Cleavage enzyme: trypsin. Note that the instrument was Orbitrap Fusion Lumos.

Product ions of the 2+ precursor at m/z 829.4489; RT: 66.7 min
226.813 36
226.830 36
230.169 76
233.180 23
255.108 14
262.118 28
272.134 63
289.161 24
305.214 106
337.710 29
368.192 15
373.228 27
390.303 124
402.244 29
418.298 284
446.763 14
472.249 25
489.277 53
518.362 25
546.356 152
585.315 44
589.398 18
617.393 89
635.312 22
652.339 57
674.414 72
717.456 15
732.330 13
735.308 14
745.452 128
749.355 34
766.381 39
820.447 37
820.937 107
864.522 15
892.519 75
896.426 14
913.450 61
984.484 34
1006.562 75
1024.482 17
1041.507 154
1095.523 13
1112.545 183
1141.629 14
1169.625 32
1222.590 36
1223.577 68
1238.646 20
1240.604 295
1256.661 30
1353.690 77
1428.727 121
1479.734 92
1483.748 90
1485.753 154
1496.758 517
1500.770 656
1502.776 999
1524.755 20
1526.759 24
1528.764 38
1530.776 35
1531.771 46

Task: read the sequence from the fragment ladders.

The precursor has m/z 829.4489 and charge 2+, which gives a neutral mass of 1656.883 Da.

y ions: C-terminus first, starting mass water plus a proton (19.018):
y2 289.161: +270.143 = perhaps N + R (order unknown)
y3 402.244: +113.083 = L/I
y4 489.277: +87.033 = S
y5 652.339: +163.062 = Y
y6 766.381: +114.042 = N
y7 913.450: +147.069 = F
y8 984.484: +71.034 = A
y9 1041.507: +57.023 = G
y10 1112.545: +71.038 = A
y11 1240.604: +128.059 = Q
From: last y ion; to: whole peptide (MH+); difference: 417.29 = L/I with the terminal +304.21

b ladder (N-terminus first), start = proton (1.007):
b1 418.298: +417.291 = L/I with the terminal +304.21
b2 546.356: +128.058 = Q
b3 617.393: +71.037 = A
b4 674.414: +57.021 = G
b5 745.452: +71.038 = A
b6 892.519: +147.067 = F
b7 1006.562: +114.043 = N
b8 1169.625: +163.063 = Y
b9 1256.661: +87.036 = S
Last b ion to whole peptide (MH+, less water): 383.22 = a gap (residues unknown)

Combined: [+304.2071]-LQAGAFNYSL[270.143 Da]. These steps give only the mass of each gap. Leu and Ile weigh the same, so both are written L.

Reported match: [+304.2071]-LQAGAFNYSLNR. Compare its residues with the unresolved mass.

270.143 = NR (calculated 270.144)
Whole peptide: calculated 1656.891 Da, measured 1656.883.

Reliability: 99%
Peak labels: 1240.60 (y11); 418.30 (b1); 1112.55 (y10); 1041.51 (y9); 546.36 (b2); 745.45 (b5); 390.30 (a1); 820.94 (precursor-NH3^2); 305.21 (tag ion); 617.39 (b3); 1006.56 (b7); 892.52 (b6); 674.41 (b4); 1223.58 (y11-NH3); 272.13 (y2-NH3); 913.45 (y7); 652.34 (y5); 489.28 (y4); 766.38 (y6); 820.45 (precursor-H2O^2); 1222.59 (y11-H2O); 984.48 (y8); 749.36 (y6-NH3); 1169.63 (b8); 1256.66 (b9); 402.24 (y3); 262.12 (FN internal); 472.25 (y4-NH3); 518.36 (a2); 289.16 (y2); 635.31 (y5-NH3); 1238.65 (b9-H2O); 589.40 (a3); 1024.48 (y9-NH3); 864.52 (a6); 717.46 (a5); 1141.63 (a8); 896.43 (y7-NH3); 1095.52 (y10-NH3)